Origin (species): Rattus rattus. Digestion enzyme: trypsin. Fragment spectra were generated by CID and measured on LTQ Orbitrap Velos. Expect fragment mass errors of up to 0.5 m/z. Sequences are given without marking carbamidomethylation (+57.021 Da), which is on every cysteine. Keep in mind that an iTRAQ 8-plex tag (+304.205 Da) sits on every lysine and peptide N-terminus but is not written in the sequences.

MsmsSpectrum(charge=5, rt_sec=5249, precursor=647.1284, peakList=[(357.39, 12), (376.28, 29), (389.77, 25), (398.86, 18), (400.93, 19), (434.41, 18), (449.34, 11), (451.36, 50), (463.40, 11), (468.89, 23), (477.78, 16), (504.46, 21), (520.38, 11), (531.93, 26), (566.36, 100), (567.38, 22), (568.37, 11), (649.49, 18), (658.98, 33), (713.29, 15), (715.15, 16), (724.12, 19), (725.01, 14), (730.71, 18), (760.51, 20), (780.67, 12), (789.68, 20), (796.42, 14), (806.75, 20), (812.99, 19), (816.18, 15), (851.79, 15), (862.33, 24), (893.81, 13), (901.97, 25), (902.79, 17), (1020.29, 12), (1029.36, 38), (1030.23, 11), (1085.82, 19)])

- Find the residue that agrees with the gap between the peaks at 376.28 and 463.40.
  Peak-to-peak difference 87.12; matches serine (S), residue mass 87.03.

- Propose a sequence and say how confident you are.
  ASGEM[Oxidation]ASAQYITAALRDLFDSM[Oxidation]DK
ID confidence: very high

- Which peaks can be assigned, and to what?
  y2 566.36, y1 451.36, b17^2+ 1029.36, b10^2+ 658.98, b1 376.28, y6^2+ 531.93, y13^2+ 901.97, y2 iso1 567.38, y19^3+ 812.99, y4^2+ 400.93, y9^2+ 724.12, b18^2+ 1085.82, y1-NH3 or b6^2+ 434.41, b4 649.49, y11^2+ 816.18, y12^2+ 851.79, y3 713.29, b5 796.42, y3^2+ 357.39, y10^2+ 780.67, b2 463.40, b3 520.38